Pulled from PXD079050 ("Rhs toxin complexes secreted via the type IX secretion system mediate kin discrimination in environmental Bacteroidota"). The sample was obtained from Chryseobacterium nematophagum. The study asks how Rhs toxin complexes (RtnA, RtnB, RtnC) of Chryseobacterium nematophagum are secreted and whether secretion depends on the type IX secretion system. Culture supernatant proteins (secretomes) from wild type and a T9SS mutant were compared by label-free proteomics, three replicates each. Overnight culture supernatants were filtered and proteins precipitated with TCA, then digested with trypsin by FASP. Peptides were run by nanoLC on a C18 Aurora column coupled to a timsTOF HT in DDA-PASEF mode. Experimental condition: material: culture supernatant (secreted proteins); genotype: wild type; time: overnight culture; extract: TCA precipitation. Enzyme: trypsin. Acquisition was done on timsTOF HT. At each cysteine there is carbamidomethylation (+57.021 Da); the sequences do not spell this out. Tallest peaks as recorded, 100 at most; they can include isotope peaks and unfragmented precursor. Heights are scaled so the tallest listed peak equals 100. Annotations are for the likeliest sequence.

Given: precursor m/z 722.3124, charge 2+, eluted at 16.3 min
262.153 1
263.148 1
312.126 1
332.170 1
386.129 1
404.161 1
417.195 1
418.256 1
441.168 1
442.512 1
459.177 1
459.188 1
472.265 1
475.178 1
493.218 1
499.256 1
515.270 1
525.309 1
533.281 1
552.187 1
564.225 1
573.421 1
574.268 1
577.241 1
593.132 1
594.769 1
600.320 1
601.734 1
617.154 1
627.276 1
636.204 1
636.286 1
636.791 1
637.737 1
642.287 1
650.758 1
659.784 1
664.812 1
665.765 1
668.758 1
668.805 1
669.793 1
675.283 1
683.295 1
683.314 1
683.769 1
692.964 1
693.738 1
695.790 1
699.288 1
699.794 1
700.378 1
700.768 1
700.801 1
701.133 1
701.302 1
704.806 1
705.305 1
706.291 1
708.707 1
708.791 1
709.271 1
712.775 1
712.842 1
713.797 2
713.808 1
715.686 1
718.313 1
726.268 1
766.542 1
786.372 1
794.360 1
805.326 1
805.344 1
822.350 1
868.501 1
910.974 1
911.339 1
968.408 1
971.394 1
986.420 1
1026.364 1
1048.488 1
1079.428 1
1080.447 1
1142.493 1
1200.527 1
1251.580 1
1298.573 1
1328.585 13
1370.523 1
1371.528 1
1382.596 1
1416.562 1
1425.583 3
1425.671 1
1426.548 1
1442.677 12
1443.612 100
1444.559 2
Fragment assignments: 262.153 (y2), 418.256 (y3), 441.168 (b5-H2O), 459.188 (b5), 493.218 (y8 2+), 515.270 (y4-H2O), 533.281 (y4), 627.276 (y11-H2O 2+), 636.286 (y11 2+), 636.791 (y11 2+ isotope), 709.271 (b7), 713.797 (p-NH3 2+), 718.313 (y6-NH3), 805.344 (y7-NH3), 911.339 (b9), 968.408 (y8-NH3), 1026.364 (b10), 1200.527 (y10), 1328.585 (y12), 1443.612 (p)
Ranked matches:
* DGASQYSSDDRSR (weak, 60%)
Precursor neutral mass: 1442.610 Da